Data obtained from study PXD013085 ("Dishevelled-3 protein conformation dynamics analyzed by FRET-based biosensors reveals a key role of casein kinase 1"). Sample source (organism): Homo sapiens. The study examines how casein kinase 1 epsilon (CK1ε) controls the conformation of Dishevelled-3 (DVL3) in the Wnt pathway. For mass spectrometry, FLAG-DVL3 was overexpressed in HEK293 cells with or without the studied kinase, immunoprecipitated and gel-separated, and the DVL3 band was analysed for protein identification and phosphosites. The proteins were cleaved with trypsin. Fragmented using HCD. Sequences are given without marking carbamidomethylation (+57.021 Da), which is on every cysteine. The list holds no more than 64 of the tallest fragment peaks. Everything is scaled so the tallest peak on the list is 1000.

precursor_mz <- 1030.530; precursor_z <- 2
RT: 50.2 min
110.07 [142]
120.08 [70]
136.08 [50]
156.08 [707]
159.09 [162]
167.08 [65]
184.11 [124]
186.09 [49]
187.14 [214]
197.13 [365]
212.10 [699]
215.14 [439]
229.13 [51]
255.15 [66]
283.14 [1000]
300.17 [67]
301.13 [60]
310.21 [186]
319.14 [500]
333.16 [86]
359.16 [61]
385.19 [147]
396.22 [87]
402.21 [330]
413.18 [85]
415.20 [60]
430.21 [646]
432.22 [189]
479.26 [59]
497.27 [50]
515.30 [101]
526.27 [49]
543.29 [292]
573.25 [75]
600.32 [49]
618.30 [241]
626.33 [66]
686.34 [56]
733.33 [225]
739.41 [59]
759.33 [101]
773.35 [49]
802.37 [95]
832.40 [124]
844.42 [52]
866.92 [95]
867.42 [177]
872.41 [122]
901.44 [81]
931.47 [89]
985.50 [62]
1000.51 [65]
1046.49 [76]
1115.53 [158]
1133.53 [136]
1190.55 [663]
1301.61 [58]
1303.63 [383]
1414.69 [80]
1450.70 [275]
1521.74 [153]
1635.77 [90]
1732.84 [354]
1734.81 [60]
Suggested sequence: ITIPNAFIGSDVVDWLYH
Confidence: 0.50
Other contenders: ITIPNAFLGSDVVDWLYH, probability 0.50
Observed mass: 2059.045 Da
Marked peaks (top candidate):
| m/z | ion |
|---|---|
| 110.07 | imm H |
| 120.08 | imm F |
| 136.08 | imm Y |
| 156.08 | y1 |
| 159.09 | imm W |
| 184.11 | internal-PN-CO |
| 186.09 | internal-NA |
| 187.14 | a2 |
| 197.13 | b2-H2O |
| 212.10 | internal-PN |
| 215.14 | b2 |
| 283.14 | internal-PNA |
| 301.13 | y2-H2O |
| 310.21 | b3-H2O |
| 319.14 | y2 |
| 333.16 | internal-NAF |
| 359.16 | internal-GSDV |
| 396.22 | internal-IPNA |
| 415.20 | internal-DWL |
| 430.21 | internal-PNAF |
| 432.22 | y3 |
| 543.29 | internal-PNAFI |
| 600.32 | internal-PNAFIG |
| 618.30 | y4 |
| 733.33 | y5 |
| 739.41 | b7-H2O |
| 832.40 | y6 |
| 866.92 | y15++ |
| 867.42 | y15++ 13C |
| 931.47 | y7 |
| 1046.49 | y8 |
| 1133.53 | y9 |
| 1190.55 | y10 |
| 1303.63 | y11 |
| 1450.70 | y12 |
| 1521.74 | y13 |
| 1635.77 | y14 |
| 1732.84 | y15 |